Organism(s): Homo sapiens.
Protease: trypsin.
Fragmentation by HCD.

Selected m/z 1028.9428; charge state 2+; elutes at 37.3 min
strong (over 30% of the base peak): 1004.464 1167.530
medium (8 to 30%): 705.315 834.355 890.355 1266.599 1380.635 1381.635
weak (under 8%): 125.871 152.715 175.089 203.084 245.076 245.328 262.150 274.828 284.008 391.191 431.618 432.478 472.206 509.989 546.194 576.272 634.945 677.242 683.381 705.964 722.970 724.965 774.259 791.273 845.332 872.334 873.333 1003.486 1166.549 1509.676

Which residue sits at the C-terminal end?
That is arginine (R).

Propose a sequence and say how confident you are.
MATDEENVYGLEENAQ(deam)SR
Confidence: high, 90%
Alternatives: MATDEENVYGLEEN(deam)AQSR, very low, 5%
Too few site-determining ions to place the modification firmly.

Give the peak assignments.
175.089 [a2], 203.084 [b2], 245.076 [internal DE], 262.150 [y2], 391.191 [y3], 472.206 [internal EENV], 576.272 [y5], 677.242 [b6], 705.315 [y6], 774.259 [b7-NH3], 834.355 [y7], 873.333 [b8-NH3], 890.355 [b8], 1004.464 [y9], 1167.530 [y10], 1266.599 [y11], 1380.635 [y12], 1381.635 [y12 M+1], 1509.676 [y13]